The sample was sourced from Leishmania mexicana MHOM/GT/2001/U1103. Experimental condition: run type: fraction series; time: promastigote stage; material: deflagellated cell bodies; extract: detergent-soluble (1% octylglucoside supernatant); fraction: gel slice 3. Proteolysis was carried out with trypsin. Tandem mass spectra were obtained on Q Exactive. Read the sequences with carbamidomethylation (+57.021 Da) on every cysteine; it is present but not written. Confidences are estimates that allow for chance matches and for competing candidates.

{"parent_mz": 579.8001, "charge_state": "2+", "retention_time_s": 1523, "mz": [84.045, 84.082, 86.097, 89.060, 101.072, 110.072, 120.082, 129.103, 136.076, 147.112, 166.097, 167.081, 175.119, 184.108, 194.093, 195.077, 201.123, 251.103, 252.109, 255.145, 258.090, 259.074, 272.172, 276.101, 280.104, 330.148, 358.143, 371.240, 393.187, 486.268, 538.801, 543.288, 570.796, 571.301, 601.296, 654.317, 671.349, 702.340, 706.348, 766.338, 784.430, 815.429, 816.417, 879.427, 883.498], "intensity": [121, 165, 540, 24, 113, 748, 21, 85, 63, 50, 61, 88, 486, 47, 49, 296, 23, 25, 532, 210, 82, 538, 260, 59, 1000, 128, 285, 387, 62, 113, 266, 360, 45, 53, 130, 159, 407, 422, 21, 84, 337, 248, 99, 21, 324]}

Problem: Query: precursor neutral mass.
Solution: In daltons, 1157.586, from (m/z − 1.00728) × 2.

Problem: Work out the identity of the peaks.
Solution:
175.119,y1 +R
272.172,y2 +P
371.240,y3 +V
486.268,y4 +D
543.288,y5 +G
671.349,y6 +Q
784.430,y7 +L
883.498,y8 +V
276.101,b2 +QM[Oxidation]
255.145,y2-NH3
654.317,y6-NH3
258.090,b2-H2O
259.074,b2-NH3
358.143,b3-NH3
101.072,a1
570.796,prec-H2O²⁺
84.045,imm(Q-NH3)
86.097,imm(L/I)
571.301,prec-H2O²⁺+i

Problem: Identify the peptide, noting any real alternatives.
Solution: QM[Oxidation]VLQGDVPR
Certainty: firm, 99%

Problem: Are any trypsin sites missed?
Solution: None present.

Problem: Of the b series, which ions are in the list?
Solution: b2.

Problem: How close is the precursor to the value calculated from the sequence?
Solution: Against the calculated m/z of 579.8004, the error is -0.6 ppm.